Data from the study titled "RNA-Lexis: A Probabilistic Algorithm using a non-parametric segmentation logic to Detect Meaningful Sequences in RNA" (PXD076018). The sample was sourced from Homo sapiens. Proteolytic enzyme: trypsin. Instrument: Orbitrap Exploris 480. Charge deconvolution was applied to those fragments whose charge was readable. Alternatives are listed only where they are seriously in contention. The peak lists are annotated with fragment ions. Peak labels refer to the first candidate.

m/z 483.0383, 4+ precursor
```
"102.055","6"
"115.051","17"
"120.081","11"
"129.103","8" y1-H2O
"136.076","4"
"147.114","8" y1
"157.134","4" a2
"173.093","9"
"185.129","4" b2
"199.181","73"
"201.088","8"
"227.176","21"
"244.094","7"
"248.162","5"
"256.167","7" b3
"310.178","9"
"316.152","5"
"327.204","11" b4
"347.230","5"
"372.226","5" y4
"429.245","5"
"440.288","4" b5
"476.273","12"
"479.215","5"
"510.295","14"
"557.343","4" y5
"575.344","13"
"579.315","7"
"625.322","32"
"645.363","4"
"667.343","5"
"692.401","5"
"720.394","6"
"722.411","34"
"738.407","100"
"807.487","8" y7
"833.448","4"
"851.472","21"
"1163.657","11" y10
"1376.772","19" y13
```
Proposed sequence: LAAAILGGVDQIHIK[Carbamidomethyl]PGAK 60%; or LAAAILGGVDQIH[Carbamidomethyl]IKPGAK 10%
Too few site-determining ions to place the modification firmly.
Observed mass: 1928.124 Da